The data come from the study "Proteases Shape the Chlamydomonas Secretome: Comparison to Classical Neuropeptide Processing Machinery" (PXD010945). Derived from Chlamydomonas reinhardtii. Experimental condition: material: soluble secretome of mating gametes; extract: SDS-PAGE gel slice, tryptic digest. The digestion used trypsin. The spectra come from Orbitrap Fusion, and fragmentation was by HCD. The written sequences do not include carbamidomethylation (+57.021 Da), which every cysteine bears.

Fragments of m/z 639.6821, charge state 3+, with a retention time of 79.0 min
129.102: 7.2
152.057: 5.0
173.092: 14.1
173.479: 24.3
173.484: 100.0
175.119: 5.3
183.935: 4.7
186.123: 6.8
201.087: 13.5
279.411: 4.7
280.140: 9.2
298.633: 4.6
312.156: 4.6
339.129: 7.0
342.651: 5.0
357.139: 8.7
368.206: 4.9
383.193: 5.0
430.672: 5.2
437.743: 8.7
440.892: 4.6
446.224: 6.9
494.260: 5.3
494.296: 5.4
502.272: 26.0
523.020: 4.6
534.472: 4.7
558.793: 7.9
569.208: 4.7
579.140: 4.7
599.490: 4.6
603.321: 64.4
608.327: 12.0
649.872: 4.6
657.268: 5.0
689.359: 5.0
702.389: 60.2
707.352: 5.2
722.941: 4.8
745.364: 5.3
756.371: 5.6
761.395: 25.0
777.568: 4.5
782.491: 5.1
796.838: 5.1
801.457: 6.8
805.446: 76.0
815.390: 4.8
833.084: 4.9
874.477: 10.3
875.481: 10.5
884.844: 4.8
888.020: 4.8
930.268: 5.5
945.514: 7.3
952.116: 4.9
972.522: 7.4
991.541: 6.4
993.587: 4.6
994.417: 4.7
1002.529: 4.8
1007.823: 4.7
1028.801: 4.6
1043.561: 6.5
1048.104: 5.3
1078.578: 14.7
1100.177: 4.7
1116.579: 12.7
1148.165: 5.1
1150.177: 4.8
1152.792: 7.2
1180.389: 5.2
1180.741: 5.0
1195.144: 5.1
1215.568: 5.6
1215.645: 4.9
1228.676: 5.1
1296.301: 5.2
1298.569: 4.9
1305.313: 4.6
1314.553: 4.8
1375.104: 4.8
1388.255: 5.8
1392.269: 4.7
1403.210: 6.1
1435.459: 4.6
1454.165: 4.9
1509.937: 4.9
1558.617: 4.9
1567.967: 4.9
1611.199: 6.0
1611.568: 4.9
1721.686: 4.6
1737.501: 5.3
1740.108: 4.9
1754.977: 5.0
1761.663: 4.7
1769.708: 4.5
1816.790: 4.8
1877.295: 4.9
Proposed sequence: AAHPGLDVIAGNVVTGAQAR
ID confidence: 0.99
Formula: C82H137N27O26
Calculated monoisotopic mass: 1916.0228 Da
Precursor mass error: +0.9 ppm
Matched intensity: 32%
Bond coverage: 10 of 19
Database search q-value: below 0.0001
Source protein: Inosine-5'-monophosphate dehydrogenase (CHLRE_14g614300v5, A8JAP7)
Measured neutral mass: 1916.024 Da
Fragment ions: 175.119 = y1 | 280.140 = b3 | 383.193 = int PGLD | 437.743 = b9++ | 502.272 = y5 | 558.793 = b12++ | 603.321 = y6 | 608.327 = b13++ | 702.389 = y7 | 761.395 = b8 | 801.457 = y8 | 874.477 = b9 | 875.481 = b9 iso1 | 945.514 = b10 | 972.522 = y10 | 1002.529 = b11 | 1043.561 = y11 | 1116.579 = b12 | 1215.645 = b13